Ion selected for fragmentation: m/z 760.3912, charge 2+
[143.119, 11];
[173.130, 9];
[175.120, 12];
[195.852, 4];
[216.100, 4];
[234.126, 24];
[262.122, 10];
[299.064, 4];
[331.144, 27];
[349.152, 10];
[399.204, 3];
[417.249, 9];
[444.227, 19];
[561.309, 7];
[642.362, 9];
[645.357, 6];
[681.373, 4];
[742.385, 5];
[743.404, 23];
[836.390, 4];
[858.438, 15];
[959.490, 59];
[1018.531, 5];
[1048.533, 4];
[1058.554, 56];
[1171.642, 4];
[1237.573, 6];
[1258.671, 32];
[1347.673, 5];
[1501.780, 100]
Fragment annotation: 175.120: y1, 234.126: a2, 262.122: b2, 331.144: b3-H2O, 349.152: b3, 444.227: b4-H2O, 561.309: b5, 642.362: y5, 743.404: y6, 858.438: y7, 959.490: y8, 1058.554: y9, 1171.642: y10, 1258.671: y11
Best candidate: (cam)-GFSIVTDTPELQR (prob. 0.65)
Neutral mass: 1518.768 Da

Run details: Species: Homo sapiens. Experimental condition: material: laser-microdissected glomeruli (FFPE kidney biopsy); clinical group: dense deposit disease. The peptides come from proteins digested with trypsin.